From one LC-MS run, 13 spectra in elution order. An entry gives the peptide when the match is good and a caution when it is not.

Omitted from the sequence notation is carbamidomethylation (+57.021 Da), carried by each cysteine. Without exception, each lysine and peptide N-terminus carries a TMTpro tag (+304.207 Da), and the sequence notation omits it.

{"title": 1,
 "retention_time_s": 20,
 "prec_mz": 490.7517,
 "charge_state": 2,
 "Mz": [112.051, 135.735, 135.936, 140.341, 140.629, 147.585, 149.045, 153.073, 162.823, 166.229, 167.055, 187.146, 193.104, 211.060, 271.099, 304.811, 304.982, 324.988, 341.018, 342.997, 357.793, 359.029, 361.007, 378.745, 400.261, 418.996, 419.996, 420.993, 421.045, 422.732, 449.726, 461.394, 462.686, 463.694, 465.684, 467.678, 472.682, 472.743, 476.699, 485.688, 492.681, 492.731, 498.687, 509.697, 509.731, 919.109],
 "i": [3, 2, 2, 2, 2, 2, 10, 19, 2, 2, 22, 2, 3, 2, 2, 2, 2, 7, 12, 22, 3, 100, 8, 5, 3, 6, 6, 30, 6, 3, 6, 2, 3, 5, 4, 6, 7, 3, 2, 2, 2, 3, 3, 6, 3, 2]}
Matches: none found

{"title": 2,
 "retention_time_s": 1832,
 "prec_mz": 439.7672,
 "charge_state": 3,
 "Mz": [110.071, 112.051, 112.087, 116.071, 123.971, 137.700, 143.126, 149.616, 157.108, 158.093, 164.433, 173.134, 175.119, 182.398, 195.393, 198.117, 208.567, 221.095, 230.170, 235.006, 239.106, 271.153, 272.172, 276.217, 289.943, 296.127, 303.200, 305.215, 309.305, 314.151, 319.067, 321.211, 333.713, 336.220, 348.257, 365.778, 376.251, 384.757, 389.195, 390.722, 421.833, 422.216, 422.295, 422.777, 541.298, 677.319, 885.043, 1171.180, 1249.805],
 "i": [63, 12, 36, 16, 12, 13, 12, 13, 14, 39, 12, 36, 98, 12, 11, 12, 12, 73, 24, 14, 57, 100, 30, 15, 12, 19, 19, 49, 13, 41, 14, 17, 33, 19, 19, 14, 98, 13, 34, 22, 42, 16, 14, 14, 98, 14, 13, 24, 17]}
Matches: unidentified

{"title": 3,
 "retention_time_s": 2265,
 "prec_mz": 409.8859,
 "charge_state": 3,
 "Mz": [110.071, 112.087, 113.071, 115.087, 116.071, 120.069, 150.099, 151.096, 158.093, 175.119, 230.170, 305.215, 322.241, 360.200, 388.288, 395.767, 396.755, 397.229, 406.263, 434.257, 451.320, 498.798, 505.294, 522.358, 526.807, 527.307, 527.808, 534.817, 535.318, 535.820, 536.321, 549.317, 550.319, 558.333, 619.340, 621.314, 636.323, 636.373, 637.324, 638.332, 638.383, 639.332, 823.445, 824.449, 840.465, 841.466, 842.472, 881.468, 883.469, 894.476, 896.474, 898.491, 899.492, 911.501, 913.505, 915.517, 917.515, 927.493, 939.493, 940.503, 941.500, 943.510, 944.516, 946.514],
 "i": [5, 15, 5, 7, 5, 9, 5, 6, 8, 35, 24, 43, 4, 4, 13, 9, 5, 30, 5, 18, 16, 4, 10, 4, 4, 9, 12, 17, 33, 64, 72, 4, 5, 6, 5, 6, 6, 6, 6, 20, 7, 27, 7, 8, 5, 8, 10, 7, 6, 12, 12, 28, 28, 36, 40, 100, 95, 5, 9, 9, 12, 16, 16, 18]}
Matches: unknown

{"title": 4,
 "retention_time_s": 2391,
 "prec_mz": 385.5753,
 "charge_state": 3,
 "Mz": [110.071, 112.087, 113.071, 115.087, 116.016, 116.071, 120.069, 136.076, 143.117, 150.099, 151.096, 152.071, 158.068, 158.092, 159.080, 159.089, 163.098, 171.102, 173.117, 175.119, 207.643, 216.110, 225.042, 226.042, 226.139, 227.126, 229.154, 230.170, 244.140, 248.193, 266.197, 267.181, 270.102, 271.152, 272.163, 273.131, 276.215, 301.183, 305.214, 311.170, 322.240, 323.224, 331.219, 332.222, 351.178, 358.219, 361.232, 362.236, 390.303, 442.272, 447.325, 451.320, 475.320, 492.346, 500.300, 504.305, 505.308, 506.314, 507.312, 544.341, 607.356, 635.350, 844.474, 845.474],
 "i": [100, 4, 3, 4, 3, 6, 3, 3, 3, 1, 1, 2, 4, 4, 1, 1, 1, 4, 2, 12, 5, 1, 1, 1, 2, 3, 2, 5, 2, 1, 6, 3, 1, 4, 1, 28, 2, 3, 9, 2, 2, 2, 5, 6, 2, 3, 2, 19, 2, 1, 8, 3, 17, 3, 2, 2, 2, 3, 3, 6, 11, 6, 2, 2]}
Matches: unknown

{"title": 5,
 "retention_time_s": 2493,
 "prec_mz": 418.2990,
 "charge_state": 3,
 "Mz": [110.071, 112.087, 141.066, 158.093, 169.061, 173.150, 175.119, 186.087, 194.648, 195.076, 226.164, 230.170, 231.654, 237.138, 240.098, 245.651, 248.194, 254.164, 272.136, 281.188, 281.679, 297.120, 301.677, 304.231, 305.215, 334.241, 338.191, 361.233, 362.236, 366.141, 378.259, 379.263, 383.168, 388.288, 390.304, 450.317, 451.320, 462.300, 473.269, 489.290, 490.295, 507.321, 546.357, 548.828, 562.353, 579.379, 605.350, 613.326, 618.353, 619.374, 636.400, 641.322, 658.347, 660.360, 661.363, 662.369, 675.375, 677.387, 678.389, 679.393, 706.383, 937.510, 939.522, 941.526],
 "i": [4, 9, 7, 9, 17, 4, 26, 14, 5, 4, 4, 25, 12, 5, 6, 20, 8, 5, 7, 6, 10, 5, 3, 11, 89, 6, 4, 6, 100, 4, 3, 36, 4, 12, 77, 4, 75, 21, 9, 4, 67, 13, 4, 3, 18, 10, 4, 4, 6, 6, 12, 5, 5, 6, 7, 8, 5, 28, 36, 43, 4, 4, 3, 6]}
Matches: no confident match

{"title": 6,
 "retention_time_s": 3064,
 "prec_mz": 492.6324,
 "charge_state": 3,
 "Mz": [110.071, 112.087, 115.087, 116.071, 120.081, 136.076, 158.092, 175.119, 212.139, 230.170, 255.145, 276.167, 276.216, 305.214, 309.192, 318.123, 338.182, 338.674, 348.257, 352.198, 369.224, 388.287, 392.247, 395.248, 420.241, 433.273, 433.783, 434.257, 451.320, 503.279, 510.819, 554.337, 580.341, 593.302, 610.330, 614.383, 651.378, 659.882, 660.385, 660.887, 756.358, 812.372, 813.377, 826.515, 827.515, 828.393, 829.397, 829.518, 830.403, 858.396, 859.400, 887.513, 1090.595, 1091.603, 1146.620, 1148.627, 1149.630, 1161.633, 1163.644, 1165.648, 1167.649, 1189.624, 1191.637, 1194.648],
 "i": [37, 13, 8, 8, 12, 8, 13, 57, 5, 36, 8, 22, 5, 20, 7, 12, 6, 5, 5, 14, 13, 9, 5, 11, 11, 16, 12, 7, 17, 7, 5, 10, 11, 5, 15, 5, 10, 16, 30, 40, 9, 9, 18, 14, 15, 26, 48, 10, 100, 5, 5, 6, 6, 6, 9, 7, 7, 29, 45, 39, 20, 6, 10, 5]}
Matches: not identified

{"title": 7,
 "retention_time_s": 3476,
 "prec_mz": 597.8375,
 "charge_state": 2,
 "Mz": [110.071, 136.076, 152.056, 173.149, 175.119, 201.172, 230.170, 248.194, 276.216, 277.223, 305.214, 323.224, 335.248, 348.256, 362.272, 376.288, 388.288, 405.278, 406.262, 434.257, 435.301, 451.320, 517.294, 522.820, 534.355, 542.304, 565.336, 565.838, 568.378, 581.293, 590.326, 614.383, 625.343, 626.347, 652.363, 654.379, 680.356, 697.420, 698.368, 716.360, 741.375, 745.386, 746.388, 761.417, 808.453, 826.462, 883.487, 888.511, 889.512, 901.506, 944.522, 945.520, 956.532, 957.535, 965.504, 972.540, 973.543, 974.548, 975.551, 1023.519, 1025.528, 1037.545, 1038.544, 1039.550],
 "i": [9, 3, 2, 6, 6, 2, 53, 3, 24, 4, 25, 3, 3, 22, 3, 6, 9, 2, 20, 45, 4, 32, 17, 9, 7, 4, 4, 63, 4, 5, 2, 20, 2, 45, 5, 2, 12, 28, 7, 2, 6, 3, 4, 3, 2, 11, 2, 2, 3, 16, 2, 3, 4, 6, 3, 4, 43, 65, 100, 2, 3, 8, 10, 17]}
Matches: unidentified

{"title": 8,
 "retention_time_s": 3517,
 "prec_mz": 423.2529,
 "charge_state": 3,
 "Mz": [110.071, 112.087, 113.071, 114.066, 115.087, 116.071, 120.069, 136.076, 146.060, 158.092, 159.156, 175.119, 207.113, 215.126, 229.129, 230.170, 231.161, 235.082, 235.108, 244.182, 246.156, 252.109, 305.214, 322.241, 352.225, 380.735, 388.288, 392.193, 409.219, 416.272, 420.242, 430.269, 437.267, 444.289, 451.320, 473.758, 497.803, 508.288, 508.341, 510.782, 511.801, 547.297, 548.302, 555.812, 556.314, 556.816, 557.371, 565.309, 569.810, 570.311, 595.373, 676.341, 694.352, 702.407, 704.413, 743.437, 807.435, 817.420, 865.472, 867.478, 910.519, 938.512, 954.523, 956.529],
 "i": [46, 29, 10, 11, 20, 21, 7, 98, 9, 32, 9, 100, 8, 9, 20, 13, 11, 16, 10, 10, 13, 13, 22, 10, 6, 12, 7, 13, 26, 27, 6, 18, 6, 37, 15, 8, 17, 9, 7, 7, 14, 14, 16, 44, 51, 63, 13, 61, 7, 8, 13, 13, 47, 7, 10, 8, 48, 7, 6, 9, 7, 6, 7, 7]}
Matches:
  ARDIVFSR | unlikely, 35%
Peak annotations: 112.087: imm R-NH3, 158.092: y1-NH3, 175.119: y1, 305.214: cleaved tag, 380.735: b4^2, 392.193: y3-NH3, 409.219: y3, 430.269: b5^2, 508.288: y4, 743.437: b4-NH3

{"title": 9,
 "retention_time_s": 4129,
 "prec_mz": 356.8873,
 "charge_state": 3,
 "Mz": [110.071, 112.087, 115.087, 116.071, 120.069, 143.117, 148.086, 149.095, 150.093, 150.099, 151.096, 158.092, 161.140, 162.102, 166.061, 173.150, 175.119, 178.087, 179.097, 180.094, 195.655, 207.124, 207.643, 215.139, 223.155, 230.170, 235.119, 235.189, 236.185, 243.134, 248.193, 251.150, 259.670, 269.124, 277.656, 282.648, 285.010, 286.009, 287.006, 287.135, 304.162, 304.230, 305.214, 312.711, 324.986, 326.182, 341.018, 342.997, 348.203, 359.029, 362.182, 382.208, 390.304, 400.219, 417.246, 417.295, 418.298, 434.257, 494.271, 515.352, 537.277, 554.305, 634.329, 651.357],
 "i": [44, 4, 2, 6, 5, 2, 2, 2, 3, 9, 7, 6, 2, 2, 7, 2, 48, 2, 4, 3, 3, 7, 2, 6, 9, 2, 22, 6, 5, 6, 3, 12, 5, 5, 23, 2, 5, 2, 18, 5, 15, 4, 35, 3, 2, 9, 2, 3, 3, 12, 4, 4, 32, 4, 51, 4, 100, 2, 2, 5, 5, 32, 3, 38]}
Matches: not identified

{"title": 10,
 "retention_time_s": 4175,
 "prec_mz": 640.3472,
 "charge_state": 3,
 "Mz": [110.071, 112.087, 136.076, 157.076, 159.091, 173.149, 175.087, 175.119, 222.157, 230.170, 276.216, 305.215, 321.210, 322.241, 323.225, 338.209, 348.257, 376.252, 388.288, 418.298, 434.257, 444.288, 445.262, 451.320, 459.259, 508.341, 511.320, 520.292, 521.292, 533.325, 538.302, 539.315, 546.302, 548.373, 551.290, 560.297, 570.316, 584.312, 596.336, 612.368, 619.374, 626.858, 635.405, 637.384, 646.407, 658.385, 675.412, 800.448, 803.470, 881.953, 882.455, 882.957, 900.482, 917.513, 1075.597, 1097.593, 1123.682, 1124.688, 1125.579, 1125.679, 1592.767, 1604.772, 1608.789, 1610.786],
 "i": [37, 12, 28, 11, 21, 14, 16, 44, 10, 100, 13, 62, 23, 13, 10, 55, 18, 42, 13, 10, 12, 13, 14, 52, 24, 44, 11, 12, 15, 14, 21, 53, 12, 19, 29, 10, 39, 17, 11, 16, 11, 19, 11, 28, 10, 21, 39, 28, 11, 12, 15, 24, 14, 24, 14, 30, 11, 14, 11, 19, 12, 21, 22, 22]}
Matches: unknown

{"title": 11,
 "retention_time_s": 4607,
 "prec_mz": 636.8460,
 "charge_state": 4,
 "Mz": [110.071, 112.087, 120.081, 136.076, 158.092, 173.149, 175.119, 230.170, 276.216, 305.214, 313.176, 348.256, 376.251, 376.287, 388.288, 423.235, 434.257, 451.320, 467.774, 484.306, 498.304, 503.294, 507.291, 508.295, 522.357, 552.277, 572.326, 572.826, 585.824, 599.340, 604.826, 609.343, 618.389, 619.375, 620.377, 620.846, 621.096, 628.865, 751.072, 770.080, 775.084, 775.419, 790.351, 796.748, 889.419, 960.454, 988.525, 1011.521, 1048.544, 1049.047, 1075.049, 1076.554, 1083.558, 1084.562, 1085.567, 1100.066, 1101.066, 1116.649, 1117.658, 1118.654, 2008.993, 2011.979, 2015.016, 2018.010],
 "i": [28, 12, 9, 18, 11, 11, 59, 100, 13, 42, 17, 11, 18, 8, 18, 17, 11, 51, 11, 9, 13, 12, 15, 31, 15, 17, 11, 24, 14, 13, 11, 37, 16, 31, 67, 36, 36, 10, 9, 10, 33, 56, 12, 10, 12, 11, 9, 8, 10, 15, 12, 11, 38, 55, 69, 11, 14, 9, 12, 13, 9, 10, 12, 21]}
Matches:
  EKEMASM[Oxidation]KEEFTR | likely, 80%
  EKEM[Oxidation]ASMKEEFTR | unlikely, 10%
Too few site-determining ions to place the modification firmly.
Peak annotations (first sequence): 112.087: imm R-NH3, 120.081: imm F, 158.092: y1-NH3, 175.119: y1, 305.214: cleaved tag, 423.235: y3, 434.257: b1, 498.304: b3^2, 552.277: y4, 599.340: b5^2, 620.846: precursor-CH4SO^4, 621.096: precursor-CH4SO^4 iso1

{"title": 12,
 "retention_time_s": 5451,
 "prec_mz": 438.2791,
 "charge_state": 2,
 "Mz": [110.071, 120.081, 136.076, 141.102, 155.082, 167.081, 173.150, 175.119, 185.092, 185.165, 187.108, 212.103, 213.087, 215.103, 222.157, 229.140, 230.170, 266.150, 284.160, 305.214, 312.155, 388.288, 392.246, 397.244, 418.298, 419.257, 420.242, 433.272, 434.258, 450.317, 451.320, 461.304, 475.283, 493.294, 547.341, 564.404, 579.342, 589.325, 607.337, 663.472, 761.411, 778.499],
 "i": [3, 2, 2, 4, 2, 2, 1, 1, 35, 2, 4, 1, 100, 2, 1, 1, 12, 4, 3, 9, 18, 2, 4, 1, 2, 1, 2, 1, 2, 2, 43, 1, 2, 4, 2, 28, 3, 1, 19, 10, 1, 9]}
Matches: unidentified

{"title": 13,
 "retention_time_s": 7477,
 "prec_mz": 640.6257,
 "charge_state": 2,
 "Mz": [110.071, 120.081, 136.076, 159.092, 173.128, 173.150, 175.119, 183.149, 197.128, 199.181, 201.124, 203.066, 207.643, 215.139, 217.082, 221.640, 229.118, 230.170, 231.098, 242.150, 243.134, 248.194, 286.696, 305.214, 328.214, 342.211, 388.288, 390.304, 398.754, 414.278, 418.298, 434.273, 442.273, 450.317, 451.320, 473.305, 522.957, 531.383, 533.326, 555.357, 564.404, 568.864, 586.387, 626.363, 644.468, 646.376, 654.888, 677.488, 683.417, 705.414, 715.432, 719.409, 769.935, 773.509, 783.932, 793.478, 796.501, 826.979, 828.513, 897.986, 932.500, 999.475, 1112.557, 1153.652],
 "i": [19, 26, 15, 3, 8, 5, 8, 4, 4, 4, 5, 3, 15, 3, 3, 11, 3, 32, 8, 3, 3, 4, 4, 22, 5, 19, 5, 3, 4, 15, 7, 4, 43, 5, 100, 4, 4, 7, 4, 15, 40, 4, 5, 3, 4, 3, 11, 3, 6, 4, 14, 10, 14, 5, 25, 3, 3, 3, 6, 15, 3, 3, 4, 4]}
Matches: none found

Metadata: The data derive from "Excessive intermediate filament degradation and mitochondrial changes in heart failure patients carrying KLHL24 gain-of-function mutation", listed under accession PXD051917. Organism of origin: Homo sapiens. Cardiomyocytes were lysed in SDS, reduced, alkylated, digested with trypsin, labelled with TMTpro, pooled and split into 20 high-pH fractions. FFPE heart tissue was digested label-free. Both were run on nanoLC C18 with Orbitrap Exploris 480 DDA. Cleaved with trypsin. Instrument = Orbitrap Exploris 480; fragmentation = HCD.